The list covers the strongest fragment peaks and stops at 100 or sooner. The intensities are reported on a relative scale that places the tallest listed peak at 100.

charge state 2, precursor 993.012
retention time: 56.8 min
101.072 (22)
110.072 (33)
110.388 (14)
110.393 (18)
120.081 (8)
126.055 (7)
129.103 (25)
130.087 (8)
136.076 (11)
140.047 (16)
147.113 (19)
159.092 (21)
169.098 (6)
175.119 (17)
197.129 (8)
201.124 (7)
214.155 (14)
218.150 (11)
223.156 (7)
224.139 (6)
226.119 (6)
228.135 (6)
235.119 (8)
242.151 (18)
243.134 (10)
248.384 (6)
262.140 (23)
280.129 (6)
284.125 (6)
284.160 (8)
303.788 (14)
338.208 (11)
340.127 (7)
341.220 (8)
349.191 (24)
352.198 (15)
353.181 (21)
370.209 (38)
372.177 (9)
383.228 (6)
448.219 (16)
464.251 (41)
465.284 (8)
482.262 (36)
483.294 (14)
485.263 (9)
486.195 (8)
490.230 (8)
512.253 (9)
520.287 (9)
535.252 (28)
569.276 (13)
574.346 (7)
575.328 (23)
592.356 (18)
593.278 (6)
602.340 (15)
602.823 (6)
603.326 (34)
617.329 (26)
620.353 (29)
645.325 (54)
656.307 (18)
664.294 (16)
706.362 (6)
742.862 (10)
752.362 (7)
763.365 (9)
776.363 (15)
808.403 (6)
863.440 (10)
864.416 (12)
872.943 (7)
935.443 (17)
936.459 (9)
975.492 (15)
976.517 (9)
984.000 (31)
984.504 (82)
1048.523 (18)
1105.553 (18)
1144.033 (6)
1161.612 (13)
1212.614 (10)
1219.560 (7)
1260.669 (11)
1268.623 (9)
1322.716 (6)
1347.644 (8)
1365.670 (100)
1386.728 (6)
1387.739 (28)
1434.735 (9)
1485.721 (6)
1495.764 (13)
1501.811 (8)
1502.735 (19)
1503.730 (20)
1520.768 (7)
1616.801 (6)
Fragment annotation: 101.072 a1 | 110.072 H immonium | 129.103 y1-H2O | 130.087 y1-NH3 | 136.076 Y immonium | 147.113 y1 | 159.092 W immonium | 201.124 int. TV | 214.155 a2 | 224.139 b2-H2O | 235.119 int. HP | 242.151 b2 | 262.140 y2 | 352.198 b3-H2O | 353.181 b3-NH3 | 370.209 b3 | 448.219 y3 | 465.284 b4-H2O | 483.294 b4 | 535.252 y4 | 592.356 a5 | 602.340 b5-H2O | 602.823 b11-H2O++ | 603.326 b5-NH3 | 620.353 b5 | 664.294 y5 | 742.862 y13-H2O++ | 763.365 y6 | 808.403 y14++ | 863.440 b7-NH3 | 864.416 y7 | 935.443 y8 | 984.000 prec-H2O++ | 984.504 prec-NH3++ | 1105.553 y10 | 1268.623 y11 | 1365.670 y12 | 1502.735 y13 | 1503.730 y13 iso1 | 1520.768 b14-NH3
Suggested sequence: QIQLHPYGLATVESWDK, 99%
Mods: none; Chemical formula: C91H137N23O27; Calculated monoisotopic mass: 1984.0054 Da; From protein: Uncharacterized protein LOC116289179 (LOC116289179, A0A6P8H6A1); Order taken from the database: Q1-I2, G8-L9

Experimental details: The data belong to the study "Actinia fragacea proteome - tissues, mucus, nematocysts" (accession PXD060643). This sample is of Actinia fragacea origin. Sample conditions: extract: SDT buffer protein extract, trypsin digest. The peptides come from proteins digested with trypsin. These are HCD spectra acquired on Q Exactive HF.